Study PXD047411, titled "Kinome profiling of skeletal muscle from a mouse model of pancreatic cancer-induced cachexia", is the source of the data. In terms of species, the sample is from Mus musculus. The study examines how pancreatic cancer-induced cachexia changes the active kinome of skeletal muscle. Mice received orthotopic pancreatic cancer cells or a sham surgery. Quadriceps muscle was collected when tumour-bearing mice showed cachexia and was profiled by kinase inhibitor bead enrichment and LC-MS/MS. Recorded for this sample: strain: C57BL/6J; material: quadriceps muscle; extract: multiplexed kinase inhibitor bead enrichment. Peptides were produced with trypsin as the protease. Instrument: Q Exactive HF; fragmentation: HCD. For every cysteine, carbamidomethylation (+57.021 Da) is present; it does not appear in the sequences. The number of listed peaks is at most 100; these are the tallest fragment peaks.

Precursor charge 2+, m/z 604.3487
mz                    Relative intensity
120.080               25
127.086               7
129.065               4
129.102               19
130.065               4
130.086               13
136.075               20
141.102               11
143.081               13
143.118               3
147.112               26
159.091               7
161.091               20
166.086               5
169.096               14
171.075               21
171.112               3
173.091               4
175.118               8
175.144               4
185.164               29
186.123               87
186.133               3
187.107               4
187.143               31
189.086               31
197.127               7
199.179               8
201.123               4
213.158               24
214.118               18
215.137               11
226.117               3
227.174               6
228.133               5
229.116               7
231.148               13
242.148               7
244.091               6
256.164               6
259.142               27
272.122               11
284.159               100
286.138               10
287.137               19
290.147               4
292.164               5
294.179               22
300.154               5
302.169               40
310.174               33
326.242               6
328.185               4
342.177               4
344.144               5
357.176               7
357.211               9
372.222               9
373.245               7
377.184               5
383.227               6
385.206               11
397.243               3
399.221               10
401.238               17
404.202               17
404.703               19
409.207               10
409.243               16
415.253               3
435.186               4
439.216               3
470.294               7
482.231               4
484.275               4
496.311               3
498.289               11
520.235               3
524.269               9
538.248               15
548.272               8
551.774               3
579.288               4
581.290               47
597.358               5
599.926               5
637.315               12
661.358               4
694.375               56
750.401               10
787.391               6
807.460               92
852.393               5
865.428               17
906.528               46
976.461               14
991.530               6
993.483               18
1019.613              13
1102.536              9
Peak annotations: {"y1 +K": 147.11, "y2 +Y": 310.17, "y3 +V": 409.24, "y4 +D": 524.27, "y5 +G": 581.29, "y6 +I": 694.38, "y7 +L": 807.46, "y8 +V": 906.53, "y9 +L": 1019.61, "b2 +ST": 189.09, "b3 +L": 302.17, "b4 +V": 401.24, "y1-H2O": 129.10, "y1-NH3": 130.09, "y2-H2O": 292.16, "b2-H2O": 171.08, "b3-H2O": 284.16, "b4-H2O": 383.23, "b5-H2O": 496.31, "a2": 161.09, "a4": 373.25, "internal IG-CO": 143.12, "internal IG": 171.11, "internal LV-CO": 185.16, "internal TL-CO": 187.14, "internal TL-H2O": 197.13, "internal LI-CO": 199.18, "internal LV": 213.16, "internal TL": 215.14, "internal LI": 227.17, "internal GDV": 272.12, "internal IGD": 286.14, "internal LVL": 326.24, "internal IGDV": 385.21, "internal LIGD": 399.22, "internal GDVY": 435.19, "imm. Y": 136.08}
First choice: STLVLIGDVYK [99%]
PTMs: none | Explained intensity: 57% | Protein match: Myomesin-1 (Myom1, Q62234) | Species: Mus musculus | Observed mass: 1206.683 Da | Termini: one end was not made by the enzyme